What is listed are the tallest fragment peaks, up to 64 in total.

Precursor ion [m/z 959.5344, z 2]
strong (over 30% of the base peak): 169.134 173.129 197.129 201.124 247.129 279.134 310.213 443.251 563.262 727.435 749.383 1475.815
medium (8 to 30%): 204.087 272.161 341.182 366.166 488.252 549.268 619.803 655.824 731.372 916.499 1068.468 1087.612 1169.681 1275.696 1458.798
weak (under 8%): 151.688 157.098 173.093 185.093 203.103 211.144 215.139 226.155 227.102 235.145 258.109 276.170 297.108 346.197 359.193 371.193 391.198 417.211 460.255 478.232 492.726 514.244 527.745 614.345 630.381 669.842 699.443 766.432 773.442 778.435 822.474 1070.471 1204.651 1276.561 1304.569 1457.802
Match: SIASFKDPKISTSLPVLD
Match confidence: 99%
Modifications: none
Molecular formula: C87H144N20O28
Theoretical neutral mass: 1917.0459 Da
Bonds covered: 9 of 17
Observed mass: 1917.054 Da
Peaks accounted for:
247.129: y2
346.197: y3
443.251: y4
1169.681: y11
201.124: b2
272.161: b3
359.193: b4
749.383: b7
1087.612: b10
1275.696: b12
1475.815: b14
341.182: b4-H2O
488.252: b5-H2O
731.372: b7-H2O
1457.802: b14-H2O
1458.798: b14-NH3
173.129: a2
169.134: int PV-CO
197.129: int PV
211.144: int LP
226.155: int PK
276.170: int FK
310.213: int LPV
391.198: int FKD
478.232: int SFKD

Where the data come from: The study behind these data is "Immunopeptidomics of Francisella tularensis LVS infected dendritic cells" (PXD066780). There was no protease digestion in this experiment. Source instrument: Q Exactive.